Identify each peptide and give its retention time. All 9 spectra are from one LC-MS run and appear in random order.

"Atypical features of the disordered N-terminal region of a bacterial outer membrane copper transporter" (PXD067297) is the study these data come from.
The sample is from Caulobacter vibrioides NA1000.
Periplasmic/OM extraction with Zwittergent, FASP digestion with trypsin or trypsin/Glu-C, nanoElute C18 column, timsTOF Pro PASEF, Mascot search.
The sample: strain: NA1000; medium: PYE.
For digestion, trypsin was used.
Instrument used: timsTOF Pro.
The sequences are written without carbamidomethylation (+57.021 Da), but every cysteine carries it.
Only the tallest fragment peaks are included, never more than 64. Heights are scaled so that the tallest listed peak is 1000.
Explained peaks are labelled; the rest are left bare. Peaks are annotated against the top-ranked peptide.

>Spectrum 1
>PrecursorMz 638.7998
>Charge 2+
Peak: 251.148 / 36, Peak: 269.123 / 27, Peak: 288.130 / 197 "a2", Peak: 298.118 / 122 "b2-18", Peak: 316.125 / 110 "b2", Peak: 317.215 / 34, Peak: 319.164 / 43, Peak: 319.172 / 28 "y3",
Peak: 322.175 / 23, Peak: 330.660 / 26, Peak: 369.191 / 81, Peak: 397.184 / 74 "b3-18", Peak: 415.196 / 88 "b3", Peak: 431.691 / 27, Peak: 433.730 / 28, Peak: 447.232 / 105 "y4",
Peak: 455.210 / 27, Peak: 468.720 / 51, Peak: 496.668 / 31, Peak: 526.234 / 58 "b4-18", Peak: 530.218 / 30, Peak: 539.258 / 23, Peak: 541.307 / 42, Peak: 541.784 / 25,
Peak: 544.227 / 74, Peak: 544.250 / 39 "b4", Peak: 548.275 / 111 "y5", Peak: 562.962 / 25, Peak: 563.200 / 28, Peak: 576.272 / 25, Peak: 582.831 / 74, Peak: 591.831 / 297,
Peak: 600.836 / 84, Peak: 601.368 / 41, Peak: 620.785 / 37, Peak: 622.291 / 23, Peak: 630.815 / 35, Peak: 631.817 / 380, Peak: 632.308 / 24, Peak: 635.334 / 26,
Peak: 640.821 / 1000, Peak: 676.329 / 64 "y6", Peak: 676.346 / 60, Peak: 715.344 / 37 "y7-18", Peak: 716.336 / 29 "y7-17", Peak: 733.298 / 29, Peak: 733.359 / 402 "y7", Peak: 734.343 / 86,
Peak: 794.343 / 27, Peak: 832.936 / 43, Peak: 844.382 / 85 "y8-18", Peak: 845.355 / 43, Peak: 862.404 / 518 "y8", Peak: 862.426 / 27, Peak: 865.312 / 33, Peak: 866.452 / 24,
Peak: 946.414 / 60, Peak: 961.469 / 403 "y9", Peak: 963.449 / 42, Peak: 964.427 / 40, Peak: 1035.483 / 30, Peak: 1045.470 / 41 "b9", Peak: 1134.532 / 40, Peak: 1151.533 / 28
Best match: EWVEGQTQSGR [0.99]
tR = 16.4 min

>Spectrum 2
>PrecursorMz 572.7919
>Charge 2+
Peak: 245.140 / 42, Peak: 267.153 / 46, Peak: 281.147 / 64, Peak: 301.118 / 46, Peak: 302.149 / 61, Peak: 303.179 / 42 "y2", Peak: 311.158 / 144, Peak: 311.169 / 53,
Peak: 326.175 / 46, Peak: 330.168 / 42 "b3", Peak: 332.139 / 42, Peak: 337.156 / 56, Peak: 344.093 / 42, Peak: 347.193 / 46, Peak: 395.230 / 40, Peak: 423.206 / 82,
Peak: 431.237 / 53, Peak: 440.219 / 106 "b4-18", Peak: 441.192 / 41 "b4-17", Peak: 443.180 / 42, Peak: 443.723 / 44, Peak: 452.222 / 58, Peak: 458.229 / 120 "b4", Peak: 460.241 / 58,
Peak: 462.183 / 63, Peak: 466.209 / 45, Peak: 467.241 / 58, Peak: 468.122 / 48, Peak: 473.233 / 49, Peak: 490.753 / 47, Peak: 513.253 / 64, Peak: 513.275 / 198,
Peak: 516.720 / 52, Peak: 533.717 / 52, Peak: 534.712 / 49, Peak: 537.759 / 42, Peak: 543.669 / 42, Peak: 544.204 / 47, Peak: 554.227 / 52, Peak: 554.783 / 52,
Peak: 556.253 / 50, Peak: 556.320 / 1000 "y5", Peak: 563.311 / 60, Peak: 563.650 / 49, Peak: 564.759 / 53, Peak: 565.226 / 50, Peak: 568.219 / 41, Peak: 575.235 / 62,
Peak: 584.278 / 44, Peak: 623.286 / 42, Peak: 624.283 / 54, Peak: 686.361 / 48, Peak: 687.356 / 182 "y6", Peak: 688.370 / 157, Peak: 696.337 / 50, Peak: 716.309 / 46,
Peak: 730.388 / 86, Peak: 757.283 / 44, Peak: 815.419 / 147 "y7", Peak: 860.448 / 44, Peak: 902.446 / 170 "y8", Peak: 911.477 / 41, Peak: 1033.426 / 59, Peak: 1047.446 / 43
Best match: ELSQMPGVQR [0.99]
tR = 22.9 min

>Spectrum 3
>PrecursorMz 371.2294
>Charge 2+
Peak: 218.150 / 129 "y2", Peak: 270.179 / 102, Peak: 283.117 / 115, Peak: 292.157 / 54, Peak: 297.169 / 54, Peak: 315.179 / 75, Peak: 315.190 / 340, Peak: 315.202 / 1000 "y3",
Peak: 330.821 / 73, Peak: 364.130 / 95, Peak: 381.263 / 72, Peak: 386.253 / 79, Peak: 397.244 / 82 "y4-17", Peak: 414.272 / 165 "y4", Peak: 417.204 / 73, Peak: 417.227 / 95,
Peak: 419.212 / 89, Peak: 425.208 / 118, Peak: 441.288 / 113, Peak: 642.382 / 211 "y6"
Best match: VDLVPAK [0.99]
tR = 22.8 min

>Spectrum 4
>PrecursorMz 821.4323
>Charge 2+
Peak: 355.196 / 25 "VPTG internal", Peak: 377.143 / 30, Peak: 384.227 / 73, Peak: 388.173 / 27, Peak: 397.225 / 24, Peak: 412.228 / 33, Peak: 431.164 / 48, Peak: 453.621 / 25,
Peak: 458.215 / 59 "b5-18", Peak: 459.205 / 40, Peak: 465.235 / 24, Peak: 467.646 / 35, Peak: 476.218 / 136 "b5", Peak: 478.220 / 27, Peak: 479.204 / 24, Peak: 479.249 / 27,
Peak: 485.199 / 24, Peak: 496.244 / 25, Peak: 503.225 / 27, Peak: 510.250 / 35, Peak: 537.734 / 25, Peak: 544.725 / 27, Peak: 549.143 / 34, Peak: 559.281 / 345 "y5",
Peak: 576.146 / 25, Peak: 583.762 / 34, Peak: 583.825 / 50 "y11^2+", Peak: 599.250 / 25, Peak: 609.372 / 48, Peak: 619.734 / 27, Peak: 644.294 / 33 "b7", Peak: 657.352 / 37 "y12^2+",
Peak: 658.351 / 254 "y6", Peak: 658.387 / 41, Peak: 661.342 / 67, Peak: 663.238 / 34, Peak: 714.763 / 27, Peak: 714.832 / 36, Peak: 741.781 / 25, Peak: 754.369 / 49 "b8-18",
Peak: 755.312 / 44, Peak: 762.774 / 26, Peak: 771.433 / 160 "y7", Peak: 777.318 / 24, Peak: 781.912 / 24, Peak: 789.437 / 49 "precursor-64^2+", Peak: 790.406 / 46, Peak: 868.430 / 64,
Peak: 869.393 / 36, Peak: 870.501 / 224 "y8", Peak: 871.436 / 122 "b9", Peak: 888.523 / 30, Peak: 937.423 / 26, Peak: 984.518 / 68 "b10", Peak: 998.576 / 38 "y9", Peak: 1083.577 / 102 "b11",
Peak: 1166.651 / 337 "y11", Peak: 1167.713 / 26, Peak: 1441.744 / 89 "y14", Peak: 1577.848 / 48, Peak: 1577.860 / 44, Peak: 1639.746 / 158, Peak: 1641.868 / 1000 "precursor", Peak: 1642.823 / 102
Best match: VTAGM(+15.99)PAQVIVPTGER [0.99]
tR = 29.2 min

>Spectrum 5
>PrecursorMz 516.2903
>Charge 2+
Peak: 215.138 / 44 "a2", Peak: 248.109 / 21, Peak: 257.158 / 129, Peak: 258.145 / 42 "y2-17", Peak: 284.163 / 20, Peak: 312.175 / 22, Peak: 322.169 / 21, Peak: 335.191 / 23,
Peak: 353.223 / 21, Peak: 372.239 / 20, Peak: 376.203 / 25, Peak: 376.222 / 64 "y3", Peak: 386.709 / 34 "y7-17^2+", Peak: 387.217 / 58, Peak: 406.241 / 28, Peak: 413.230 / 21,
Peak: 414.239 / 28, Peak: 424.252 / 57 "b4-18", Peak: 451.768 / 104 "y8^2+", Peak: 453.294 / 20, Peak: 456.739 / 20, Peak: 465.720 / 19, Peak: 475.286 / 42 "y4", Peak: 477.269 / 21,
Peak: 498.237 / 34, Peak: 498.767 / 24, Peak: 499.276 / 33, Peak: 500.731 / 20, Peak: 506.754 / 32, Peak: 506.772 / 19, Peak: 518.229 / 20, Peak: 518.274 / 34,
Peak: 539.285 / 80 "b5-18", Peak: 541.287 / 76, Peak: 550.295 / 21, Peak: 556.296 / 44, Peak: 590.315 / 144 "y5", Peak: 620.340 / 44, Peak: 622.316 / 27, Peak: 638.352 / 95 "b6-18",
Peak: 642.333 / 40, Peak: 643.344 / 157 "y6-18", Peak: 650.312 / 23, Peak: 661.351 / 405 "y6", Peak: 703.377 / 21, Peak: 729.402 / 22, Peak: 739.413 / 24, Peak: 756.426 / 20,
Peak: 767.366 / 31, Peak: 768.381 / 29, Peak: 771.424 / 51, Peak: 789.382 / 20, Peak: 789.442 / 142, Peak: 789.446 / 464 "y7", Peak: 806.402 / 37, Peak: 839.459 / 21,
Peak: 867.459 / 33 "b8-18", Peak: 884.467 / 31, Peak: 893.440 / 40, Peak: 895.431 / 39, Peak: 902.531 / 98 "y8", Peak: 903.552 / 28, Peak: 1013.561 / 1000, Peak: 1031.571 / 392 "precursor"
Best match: EIKADVTQK [0.99]
tR = 11.5 min

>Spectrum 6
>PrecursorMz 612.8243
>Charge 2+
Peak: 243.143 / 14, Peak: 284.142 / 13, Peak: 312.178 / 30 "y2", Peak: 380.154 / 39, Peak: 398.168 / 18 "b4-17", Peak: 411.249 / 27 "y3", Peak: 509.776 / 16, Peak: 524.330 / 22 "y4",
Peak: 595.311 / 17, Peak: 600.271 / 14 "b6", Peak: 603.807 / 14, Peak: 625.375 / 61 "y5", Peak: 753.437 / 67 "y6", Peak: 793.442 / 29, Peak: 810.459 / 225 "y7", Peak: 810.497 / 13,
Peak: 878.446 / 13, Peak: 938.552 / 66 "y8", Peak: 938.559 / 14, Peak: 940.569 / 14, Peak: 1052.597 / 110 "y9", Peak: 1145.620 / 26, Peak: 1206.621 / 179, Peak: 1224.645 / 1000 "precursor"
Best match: GDNKGQTLVHR [0.99]
tR = 9.4 min

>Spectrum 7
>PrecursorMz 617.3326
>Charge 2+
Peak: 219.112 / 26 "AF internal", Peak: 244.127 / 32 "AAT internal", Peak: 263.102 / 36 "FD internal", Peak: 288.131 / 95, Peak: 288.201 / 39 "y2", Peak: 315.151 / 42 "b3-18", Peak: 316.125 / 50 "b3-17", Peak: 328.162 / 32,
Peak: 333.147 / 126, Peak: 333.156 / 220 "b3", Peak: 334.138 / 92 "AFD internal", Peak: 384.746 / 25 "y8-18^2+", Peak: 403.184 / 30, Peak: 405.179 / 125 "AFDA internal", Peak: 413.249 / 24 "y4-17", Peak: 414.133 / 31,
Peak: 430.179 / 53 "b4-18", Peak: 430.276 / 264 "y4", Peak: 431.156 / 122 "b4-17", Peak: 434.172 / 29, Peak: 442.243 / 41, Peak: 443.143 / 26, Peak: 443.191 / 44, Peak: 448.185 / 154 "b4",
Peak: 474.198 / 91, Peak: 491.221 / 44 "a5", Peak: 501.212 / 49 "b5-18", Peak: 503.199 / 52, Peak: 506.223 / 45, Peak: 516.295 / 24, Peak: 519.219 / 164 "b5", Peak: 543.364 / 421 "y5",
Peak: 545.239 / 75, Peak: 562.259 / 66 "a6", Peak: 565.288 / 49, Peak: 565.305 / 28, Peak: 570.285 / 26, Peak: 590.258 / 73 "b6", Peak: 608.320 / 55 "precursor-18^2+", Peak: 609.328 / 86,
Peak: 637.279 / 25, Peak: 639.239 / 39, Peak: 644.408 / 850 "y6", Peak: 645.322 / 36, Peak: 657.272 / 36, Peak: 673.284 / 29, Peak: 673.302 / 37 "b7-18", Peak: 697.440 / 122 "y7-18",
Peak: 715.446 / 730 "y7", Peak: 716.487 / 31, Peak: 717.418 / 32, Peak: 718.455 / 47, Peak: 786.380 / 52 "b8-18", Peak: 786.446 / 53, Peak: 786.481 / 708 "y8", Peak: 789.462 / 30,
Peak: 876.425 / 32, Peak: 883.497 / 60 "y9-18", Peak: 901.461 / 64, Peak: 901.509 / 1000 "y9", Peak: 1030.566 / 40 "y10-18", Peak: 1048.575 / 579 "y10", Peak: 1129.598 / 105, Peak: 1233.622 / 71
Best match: NAFDAATIAALR [0.99]
tR = 40.1 min

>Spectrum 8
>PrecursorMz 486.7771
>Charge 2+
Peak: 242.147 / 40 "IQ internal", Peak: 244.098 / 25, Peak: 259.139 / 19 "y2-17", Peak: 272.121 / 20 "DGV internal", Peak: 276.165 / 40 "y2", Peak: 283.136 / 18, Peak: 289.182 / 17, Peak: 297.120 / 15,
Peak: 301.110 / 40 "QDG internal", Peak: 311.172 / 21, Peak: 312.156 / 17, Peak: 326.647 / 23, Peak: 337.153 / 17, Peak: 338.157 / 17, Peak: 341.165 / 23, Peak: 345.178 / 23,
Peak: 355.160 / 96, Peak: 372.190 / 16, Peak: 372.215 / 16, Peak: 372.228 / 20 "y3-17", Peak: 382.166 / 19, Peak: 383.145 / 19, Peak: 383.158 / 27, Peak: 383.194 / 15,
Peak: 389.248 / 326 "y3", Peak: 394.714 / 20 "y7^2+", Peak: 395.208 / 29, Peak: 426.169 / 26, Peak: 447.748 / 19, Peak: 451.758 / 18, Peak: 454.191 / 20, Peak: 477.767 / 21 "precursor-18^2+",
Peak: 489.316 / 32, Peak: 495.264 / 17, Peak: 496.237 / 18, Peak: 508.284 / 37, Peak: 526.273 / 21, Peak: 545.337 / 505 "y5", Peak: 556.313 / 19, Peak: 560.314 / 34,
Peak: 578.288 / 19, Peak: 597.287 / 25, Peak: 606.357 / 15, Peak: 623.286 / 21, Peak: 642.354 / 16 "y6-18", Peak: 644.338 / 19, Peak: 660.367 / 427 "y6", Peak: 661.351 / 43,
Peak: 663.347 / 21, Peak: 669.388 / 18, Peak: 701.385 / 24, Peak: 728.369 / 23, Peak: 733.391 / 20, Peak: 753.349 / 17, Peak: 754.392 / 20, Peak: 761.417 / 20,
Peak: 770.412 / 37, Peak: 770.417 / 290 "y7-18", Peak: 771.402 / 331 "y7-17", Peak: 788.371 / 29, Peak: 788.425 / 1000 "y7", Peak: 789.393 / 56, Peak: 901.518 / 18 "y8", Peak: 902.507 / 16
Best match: AIQDGVLTR [0.99]
tR = 22.9 min

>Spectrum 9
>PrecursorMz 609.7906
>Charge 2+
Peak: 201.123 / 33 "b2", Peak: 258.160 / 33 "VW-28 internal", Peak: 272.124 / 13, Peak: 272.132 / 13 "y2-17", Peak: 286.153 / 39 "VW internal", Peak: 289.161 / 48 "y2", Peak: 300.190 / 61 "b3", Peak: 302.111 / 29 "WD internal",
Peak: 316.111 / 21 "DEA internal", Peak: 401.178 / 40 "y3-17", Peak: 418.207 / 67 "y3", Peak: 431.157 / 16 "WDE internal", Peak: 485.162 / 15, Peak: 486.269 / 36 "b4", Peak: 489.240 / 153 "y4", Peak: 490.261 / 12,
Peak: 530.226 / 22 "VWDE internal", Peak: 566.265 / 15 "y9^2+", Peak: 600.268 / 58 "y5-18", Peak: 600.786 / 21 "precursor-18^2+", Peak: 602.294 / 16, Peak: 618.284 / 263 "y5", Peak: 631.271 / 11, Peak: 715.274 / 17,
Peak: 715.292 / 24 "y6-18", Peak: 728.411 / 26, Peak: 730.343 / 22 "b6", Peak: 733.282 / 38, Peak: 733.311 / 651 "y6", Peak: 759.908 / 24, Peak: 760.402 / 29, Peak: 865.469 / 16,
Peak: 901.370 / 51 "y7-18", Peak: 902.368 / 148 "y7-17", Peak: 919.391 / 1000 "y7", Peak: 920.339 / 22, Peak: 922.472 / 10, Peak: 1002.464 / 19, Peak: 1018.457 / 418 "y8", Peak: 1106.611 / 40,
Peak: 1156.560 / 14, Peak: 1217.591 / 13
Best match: SLVWDEAENR [0.99]
tR = 29.7 min